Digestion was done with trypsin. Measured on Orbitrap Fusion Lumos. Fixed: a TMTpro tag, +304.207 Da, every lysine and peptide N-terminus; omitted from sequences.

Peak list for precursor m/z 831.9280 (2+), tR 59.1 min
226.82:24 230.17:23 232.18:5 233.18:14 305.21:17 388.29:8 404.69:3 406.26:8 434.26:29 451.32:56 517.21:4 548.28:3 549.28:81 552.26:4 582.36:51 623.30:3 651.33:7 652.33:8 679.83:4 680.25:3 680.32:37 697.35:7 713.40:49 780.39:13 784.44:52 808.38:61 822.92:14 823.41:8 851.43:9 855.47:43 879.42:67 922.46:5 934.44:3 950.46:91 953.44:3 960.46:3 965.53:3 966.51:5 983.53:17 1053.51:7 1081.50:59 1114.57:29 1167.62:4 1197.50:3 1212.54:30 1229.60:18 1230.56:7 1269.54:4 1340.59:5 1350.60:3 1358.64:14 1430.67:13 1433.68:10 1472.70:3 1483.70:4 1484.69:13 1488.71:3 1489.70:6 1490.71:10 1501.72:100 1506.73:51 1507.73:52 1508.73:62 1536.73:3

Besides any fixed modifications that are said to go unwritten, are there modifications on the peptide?
No, none to report.

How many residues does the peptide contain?
Number of residues: 9.

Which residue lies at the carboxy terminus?
K (lysine).

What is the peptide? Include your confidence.
EDMQAAMMK, probability 0.99

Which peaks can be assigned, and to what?
m/z 305.21: tag ion
m/z 406.26: a1
m/z 434.26: b1
m/z 451.32: y1
m/z 549.28: b2
m/z 582.36: y2
m/z 652.33: a3
m/z 680.32: b3
m/z 713.40: y3
m/z 780.39: a4
m/z 784.44: y4
m/z 808.38: b4
m/z 822.92: prec-H2O^2
m/z 823.41: prec-NH3^2
m/z 851.43: a5
m/z 855.47: y5
m/z 879.42: b5
m/z 922.46: a6
m/z 950.46: b6
m/z 966.51: y6-NH3
m/z 983.53: y6
m/z 1053.51: a7
m/z 1081.50: b7
m/z 1114.57: y7
m/z 1212.54: b8
m/z 1229.60: y8

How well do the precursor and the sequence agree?
By calculation the m/z is 831.9291, which means an error of -1.3 ppm.